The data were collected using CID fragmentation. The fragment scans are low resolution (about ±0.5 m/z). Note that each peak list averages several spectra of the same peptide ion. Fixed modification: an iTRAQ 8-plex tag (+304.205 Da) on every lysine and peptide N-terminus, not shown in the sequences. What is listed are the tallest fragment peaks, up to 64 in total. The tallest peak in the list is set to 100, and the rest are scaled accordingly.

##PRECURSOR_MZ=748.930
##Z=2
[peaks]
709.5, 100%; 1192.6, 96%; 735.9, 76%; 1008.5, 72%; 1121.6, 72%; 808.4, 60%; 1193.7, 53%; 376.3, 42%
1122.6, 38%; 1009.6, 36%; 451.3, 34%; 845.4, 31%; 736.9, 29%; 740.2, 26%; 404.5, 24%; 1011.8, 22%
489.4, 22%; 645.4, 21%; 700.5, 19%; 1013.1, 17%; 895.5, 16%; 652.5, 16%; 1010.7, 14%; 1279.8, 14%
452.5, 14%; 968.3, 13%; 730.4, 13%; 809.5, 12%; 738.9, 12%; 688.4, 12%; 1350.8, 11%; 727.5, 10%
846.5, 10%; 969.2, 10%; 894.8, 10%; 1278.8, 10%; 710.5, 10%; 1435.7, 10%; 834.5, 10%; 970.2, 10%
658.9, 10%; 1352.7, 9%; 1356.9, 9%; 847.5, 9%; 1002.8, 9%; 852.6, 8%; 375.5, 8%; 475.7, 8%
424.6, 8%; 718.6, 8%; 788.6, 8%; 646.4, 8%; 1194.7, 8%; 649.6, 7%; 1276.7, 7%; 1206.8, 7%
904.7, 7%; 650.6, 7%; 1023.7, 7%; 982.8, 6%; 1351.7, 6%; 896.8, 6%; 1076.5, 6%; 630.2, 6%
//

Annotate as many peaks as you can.
376.3 b1 | 489.4 b2 | 645.4 y5 | 646.4 y5 M+1 | 652.5 b3 | 727.5 y6-NH3 | 740.2 parent-H2O(2+) | 834.5 b5-H2O | 845.4 y7 | 846.5 y7 M+1 | 852.6 b5 | 1008.5 y8 | 1009.6 y8 M+1 | 1023.7 b7 | 1121.6 y9 | 1122.6 y9 M+1 | 1192.6 b8-NH3 | 1193.7 b8-NH3 M+1

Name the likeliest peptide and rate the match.
AIYTVGNWIR [near certain]

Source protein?
Gamma carbonic anhydrase 2, mitochondrial (GAMMACA2, Q9C6B3), residues 7 to 16.

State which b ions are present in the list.
b1, b2, b3, b5 and b7.

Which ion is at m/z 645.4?
Peak m/z 645.4 -> y5: the last 5 residues (GNWIR), charge 1+.

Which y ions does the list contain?
y5, y7, y8 and y9.